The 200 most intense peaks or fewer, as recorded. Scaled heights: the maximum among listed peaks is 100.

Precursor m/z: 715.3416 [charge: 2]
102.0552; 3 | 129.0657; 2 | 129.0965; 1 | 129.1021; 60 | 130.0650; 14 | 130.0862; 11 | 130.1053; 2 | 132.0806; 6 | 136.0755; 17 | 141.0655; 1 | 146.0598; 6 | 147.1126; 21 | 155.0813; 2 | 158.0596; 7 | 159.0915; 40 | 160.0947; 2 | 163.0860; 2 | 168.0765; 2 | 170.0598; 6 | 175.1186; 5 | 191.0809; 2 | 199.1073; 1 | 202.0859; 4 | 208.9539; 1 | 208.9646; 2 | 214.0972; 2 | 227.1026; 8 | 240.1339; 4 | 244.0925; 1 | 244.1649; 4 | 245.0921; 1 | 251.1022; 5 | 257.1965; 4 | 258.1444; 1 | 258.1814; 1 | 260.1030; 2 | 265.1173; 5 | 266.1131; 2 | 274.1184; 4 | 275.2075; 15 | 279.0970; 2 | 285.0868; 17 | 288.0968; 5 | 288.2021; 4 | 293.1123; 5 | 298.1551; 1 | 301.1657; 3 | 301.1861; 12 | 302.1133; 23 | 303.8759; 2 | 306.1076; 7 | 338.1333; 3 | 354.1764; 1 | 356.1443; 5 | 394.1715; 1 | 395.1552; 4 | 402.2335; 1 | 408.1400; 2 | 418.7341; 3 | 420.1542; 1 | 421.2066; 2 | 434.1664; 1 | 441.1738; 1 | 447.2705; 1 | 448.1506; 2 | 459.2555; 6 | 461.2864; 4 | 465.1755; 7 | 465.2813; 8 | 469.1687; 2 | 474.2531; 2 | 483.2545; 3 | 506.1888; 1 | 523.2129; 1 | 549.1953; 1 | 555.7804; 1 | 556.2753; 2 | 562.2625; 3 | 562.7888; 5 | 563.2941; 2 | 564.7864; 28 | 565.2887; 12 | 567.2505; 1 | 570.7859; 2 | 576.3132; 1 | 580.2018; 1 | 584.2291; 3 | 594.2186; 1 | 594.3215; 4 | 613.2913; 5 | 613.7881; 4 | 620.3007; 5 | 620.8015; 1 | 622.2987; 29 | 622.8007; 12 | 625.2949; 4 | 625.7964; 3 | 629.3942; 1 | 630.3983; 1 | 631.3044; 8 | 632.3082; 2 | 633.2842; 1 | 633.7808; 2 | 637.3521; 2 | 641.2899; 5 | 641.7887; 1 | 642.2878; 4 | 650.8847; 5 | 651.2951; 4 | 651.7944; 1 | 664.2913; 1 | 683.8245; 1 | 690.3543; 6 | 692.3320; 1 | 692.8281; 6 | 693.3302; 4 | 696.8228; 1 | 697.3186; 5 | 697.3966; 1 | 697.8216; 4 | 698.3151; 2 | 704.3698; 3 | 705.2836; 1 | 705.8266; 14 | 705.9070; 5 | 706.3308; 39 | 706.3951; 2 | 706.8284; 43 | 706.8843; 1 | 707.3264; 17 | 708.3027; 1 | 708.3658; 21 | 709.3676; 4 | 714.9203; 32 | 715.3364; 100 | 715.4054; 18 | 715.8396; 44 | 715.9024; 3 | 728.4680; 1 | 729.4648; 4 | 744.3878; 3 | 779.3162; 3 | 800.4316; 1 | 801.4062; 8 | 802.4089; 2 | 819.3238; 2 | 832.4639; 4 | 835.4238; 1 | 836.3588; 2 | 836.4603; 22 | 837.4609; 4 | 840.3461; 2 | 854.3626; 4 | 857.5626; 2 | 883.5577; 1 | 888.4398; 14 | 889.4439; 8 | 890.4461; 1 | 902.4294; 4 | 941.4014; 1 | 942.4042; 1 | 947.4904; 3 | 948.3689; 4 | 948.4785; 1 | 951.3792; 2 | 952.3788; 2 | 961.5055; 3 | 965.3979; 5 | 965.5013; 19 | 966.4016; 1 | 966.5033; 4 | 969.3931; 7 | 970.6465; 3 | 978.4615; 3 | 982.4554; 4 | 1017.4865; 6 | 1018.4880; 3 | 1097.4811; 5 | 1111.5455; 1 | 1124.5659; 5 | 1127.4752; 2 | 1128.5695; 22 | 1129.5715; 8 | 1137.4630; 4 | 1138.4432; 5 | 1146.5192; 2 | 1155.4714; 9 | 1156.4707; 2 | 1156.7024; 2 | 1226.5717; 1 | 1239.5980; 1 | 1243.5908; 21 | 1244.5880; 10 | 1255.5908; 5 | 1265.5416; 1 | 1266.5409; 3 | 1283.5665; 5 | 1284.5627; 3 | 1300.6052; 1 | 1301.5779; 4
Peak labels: imm. E at 102.0552; y1-H2O at 129.1021; y1-NH3 at 130.0862; y1-H2O+i at 130.1053; imm. Y at 136.0755; y1 at 147.1126; imm. W at 159.0915; imm. W+i at 160.0947; int. EK-H2O at 240.1339; int. NE at 244.0925; int. DY-CO at 251.1022; y2-H2O at 257.1965; int. EK at 258.1444; y2-NH3 at 258.1814; int. YE-CO at 265.1173; a2 at 274.1184; y2 at 275.2075; int. DY at 279.0970; int. YE at 293.1123; b2 at 302.1133; int. DYE at 408.1400; y6^2 at 418.7341; int. YEK at 421.2066; int. NEW(+3.99) at 434.1664; y3-H2O at 447.2705; b3 at 465.1755; y3 at 465.2813; y7-H2O^2 at 474.2531; y7^2 at 483.2545; y8-H2O^2 at 555.7804; y8-NH3^2 at 556.2753; int. KNEW(+3.99) at 562.2625; y8^2 at 564.7864; y8^2+i at 565.2887; y4-H2O at 576.3132; b4 at 594.2186; y4 at 594.3215; y9-H2O^2 at 613.2913; y9-H2O^2+i at 613.7881; y9^2 at 622.2987; y9^2+i at 622.8007; b9-H2O^2 at 633.2842; b9-H2O^2+i at 633.7808; y5-H2O at 690.3543; b5-NH3 at 705.2836; prec-H2O^2 at 706.3308; prec-NH3^2 at 706.8284; prec-NH3^2+i at 707.3264; y5 at 708.3658; y5+i at 709.3676; prec^2 at 715.3364; prec^2+i at 715.8396; b6-NH3 at 819.3238; b6 at 836.3588; y6 at 836.4603; y6+i at 837.4609; y7-H2O at 947.4904; b7-NH3 at 948.3689; y7-NH3 at 948.4785; b7 at 965.3979; y7 at 965.5013; b7+i at 966.4016; y7+i at 966.5033; y8-NH3 at 1111.5455; a8 at 1127.4752; y8 at 1128.5695; y8+i at 1129.5715; b8-H2O at 1137.4630; b8-NH3 at 1138.4432; b8 at 1155.4714; b8+i at 1156.4707; y9-NH3 at 1226.5717; y9 at 1243.5908; y9+i at 1244.5880; b9-NH3 at 1266.5409; b9 at 1283.5665; b9+i at 1284.5627
Peptide matches:
1) WDYEKNEW(+3.99)KK [90%]
Mods: oxidation to kynurenine on W8
Molecular formula: C66H92N16O20
Mass error: +0.9 ppm
Share of listed intensity explained: 63%
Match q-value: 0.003
Source protein: Cytochrome c oxidase subunit 4 isoform 1, mitochondrial (COX4I1, P13073)
Protein positions: 160-169
Organism: Homo sapiens
Order not shown by the fragments: none

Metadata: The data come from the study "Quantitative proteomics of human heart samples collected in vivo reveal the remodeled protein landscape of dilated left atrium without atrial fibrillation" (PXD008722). Sample from Homo sapiens. Proteins were proteolysed with trypsin. Setup: Q Exactive, HCD.